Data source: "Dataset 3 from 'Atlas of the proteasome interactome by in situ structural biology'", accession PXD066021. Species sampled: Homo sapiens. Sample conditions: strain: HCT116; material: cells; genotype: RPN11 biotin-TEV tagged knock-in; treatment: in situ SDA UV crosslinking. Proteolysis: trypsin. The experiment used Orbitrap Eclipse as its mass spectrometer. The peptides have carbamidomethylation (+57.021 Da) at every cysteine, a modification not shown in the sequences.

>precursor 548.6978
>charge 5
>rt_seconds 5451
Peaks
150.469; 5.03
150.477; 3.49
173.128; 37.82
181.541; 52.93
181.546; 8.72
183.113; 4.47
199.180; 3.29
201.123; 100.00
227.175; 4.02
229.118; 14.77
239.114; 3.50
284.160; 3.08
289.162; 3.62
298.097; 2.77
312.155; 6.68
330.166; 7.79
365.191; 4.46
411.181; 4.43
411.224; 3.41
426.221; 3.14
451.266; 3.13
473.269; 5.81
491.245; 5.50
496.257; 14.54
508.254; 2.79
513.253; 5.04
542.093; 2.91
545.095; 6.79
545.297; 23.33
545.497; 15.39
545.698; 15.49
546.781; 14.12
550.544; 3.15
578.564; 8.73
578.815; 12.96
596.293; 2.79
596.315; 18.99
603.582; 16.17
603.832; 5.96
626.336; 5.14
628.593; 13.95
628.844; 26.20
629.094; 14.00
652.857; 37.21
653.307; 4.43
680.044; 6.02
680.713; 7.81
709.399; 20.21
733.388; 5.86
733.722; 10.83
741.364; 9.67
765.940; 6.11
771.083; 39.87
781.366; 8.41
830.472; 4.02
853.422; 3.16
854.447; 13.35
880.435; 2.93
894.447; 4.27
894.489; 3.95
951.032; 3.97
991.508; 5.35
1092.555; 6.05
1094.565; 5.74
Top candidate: DLTVLCHLEQLLLVTHLDLSHNR
Reliability: high
Modified residues: only the fixed ones | Chemical formula: C120H199N35O36S | Explained intensity: 63% | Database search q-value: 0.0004 | Protein: Geranylgeranyl transferase type-2 subunit alpha (RABGGTA, Q92696) | Protein positions: 452-474 | Taxon: Homo sapiens | Measured neutral mass: 2738.453 Da
Ion assignments: {"a2": 201.123, "y19^3+": 771.083, "y11^2+": 652.857, "prec-17^5+": 545.297, "y12^2+": 709.399, "y10^2+": 596.315, "prec-17^5+ M+2": 545.698, "prec-17^5+ M+1": 545.497, "b2": 229.118, "y8^2+": 496.257, "y9^2+": 546.781, "y7": 854.447, "y18^3+ M+1": 733.722, "y6": 741.364, "b3": 330.166, "prec-18^5+": 545.095, "b3-18": 312.155, "y13^2+": 765.940, "y9": 1092.555, "y17^3+": 680.044, "y18^3+": 733.388, "y12^3+": 473.269, "y8": 991.508, "y5": 626.336, "y4": 513.253, "int. LCH": 411.181, "int. LL": 227.175, "y16^2+": 951.032, "y15^2+": 894.489, "y2": 289.162, "int. TH": 239.114, "b4-18": 411.224, "int. LL-28": 199.180, "y3": 426.221, "int. LVTH": 451.266, "int. HLEQ": 508.254, "b10-18^2+": 596.293, "int. CH": 298.097}